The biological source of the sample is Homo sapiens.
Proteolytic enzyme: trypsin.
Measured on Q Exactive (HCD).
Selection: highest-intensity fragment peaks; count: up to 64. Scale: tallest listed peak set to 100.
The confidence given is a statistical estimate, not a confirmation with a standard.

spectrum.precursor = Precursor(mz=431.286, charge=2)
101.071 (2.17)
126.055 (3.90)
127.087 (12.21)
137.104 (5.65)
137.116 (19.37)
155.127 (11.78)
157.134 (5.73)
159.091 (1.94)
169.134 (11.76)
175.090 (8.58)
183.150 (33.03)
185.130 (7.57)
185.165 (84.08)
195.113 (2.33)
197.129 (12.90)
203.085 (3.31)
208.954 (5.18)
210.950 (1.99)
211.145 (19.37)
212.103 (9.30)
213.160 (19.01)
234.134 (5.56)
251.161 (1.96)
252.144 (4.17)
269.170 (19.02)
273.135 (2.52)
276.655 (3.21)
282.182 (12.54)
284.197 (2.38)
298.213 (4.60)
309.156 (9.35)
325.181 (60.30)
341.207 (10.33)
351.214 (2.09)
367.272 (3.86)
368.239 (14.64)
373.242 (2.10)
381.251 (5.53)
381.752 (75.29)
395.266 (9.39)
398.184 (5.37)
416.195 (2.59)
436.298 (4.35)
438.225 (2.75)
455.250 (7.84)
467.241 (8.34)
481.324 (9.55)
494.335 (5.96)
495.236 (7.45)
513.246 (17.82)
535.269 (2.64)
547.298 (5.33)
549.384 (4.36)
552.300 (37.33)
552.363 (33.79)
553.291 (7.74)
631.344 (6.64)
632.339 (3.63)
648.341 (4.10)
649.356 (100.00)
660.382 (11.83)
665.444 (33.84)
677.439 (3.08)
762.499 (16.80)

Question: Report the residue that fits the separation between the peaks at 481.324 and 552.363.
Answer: Observed difference: 71.039. Matching residue: alanine (A). Residue mass: 71.037.

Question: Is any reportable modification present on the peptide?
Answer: Yes. Modification(s): a heavy SILAC label on K8.

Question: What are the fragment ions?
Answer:
y1 +K[Label:13C(6)15N(2)] 155.127
y2 +N 269.170
y3 +V 368.239
y4 +I 481.324
y5 +A 552.363
y6 +L 665.444
y7 +P 762.499
y7^2+ 381.752
b2 +VP 197.129
b4 +LA 381.251
b5 +I 494.335
y1-H2O 137.116
y2-H2O 251.161
y2-NH3 252.144
y3-NH3 351.214
y7-NH3^2+ 373.242
a2 169.134
int PLA 282.182
int AIV 284.197
int LAI 298.213
int PLAI 395.266

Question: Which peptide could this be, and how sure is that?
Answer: VPLAIVNK[Label:13C(6)15N(2)]
Confidence: 0.99